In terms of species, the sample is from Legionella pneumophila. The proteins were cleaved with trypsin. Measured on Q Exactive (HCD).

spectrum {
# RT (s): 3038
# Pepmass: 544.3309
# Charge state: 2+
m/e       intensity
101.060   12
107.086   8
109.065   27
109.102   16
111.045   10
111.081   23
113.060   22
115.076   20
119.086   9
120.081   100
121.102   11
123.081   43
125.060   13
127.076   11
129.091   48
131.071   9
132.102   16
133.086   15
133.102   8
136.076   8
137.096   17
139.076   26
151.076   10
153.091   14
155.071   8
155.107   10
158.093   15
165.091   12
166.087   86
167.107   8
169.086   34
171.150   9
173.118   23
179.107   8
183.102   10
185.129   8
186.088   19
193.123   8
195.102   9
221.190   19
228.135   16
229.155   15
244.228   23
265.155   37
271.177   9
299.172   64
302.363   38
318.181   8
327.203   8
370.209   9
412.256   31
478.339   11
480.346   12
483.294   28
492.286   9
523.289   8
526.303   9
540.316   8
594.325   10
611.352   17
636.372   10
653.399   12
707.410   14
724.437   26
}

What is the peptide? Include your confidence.
#1 NALIAIGAVVF | 0.99

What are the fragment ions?
166.09 is y1, 265.16 is y2, 492.29 is y5, 186.09 is b2, 299.17 is b3, 412.26 is b4, 483.29 is b5, 653.40 is b7, 724.44 is b8, 636.37 is b7-NH3, 707.41 is b8-NH3, 158.09 is a2, 271.18 is a3, 228.14 is internal GAV, 327.20 is internal GAVV, 120.08 is imm(F)

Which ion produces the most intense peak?
The ion imm(F) accounts for m/z 120.081: the immonium ion of phenylalanine.

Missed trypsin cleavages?
Zero.

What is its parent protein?
IcmG protein (icmG, Q6QG00), residues 52 to 62 (shared; other genes: 2).

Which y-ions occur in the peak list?
y1, y2 and y5.